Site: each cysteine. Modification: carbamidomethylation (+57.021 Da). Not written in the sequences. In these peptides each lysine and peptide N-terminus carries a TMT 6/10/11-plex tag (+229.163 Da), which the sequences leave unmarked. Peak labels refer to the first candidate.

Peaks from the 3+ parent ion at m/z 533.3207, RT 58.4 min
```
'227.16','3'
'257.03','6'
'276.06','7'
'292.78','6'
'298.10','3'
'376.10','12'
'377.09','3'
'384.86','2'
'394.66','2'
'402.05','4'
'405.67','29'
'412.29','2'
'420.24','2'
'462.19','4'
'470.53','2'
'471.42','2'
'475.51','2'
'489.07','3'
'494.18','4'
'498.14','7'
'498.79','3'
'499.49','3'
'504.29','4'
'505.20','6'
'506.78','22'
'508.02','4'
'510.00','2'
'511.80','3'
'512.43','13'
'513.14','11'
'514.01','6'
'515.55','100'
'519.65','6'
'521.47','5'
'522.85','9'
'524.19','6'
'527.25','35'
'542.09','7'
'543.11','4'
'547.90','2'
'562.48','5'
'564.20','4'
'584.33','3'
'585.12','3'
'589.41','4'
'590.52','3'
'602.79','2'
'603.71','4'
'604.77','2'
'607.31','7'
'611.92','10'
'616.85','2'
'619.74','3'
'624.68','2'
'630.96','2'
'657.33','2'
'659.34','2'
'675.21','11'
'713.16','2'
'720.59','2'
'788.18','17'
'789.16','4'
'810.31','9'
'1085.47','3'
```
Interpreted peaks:
376.10 → y(1)
513.14 → y(2)
257.03 → y(2)^2+
584.33 → y(3)
713.16 → y(4)
810.31 → y(5)
405.67 → y(5)^2+
462.19 → y(6)^2+
675.21 → b(4)
788.18 → b(5)
394.66 → b(5)^2+
1085.47 → b(8)
611.92 → b(9)^2+
657.33 → b(4)-H2O
527.25 → precursor-H2O^3+
789.16 → b(5) M+1
Candidate: FAINIPEAHK
Estimated probability: 99%
Mods: only the fixed ones | Formula: C69[13C]8H122N16[15N]2O18 | Intensity explained: 35% | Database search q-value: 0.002 | From protein: E3 ubiquitin-protein ligase listerin (Ltn1, Q6A009) | Protein's organism: Mus musculus

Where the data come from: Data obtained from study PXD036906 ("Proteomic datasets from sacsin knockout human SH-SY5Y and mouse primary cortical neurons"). The sample material stems from Mus musculus. The proteins underwent trypsin digestion. Fragmentation was carried out by CID. Low-resolution MS/MS; allow 0.5 m/z on fragment masses.